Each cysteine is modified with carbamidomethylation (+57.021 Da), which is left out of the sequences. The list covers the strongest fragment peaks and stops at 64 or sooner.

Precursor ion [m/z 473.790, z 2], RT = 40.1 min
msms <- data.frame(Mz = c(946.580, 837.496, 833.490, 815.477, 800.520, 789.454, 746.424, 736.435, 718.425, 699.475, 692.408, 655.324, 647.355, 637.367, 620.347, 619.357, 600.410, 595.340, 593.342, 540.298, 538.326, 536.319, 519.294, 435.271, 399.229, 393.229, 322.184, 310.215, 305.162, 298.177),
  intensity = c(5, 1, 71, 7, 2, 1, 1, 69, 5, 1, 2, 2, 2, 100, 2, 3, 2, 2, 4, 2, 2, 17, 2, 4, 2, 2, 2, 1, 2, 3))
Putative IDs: {"LPVTTLFR": "99%"}
Formula: C45H75N11O11
Share of listed intensity explained: 90%
Bond coverage: 6 of 7
Protein: DNA-directed RNA polymerase subunit beta (rpoB, A5FIJ3)
Residues: 198-205
Organism: Flavobacterium johnsoniae
Peak assignments: 322.184 y2; 435.271 y3; 536.319 y4; 637.367 y5; 736.435 y6; 833.490 y7; 310.215 b3; 305.162 y2-NH3; 519.294 y4-NH3; 619.357 y5-H2O; 718.425 y6-H2O; 815.477 y7-H2O; 298.177 int. PVT

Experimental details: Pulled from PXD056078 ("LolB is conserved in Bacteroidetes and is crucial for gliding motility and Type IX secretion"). The sample was sourced from Flavobacterium johnsoniae. The enzyme used for digestion was trypsin. Measurements were performed with timsTOF Pro as the instrument.